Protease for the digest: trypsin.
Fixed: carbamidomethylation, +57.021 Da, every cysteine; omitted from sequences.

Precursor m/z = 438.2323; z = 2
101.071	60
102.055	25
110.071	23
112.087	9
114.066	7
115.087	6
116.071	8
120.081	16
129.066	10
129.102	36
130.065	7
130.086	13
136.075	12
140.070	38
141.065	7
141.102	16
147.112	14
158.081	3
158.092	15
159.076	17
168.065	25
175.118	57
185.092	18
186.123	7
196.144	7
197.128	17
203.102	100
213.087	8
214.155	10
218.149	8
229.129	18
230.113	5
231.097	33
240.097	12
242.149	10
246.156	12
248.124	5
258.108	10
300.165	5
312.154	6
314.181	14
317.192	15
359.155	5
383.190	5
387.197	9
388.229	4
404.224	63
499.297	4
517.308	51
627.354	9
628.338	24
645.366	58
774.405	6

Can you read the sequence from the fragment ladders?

With a charge of 2+, the precursor at m/z 438.2323 amounts to 874.450 Da as a neutral molecule.

The y series is read from the C-terminus and starts from water plus a proton (19.018):
y1 175.118: +156.100 = R
y2 246.156: +71.038 = A
y3 317.192: +71.036 = A
y4 404.224: +87.032 = S
y5 517.308: +113.084 = L/I
y6 645.366: +128.058 = Q
y7 774.405: +129.039 = E
Subtract the last y ion from the whole peptide (MH+): 101.05 = T

b-ion ladder, read starting at the N-terminus, from a single proton (1.007):
b2 231.097: +230.090 = maybe E + T, or M + V; order not shown
b3 359.155: +128.058 = Q

The matching sequence is TEQLSAAR, which has a calculated mass of 874.451 Da. Telling L from I takes more than these masses.

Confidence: 0.99
Matched peaks:
mz,ion
101.071,Imm-Q
102.055,Imm-E
112.087,Imm-R-17
141.065,SA-18 internal
158.092,y1-17
159.076,SA internal
175.118,y1
203.102,a2
213.087,b2-18
214.155,QL-28 internal
229.129,y2-17
230.113,SAA internal
231.097,b2
240.097,EQ-18 internal
242.149,QL internal
246.156,y2
258.108,EQ internal
300.165,y3-17
314.181,y6-18^2
317.192,y3
359.155,b3
387.197,y4-17
404.224,y4
499.297,y5-18
517.308,y5
627.354,y6-18
628.338,y6-17
645.366,y6
774.405,y7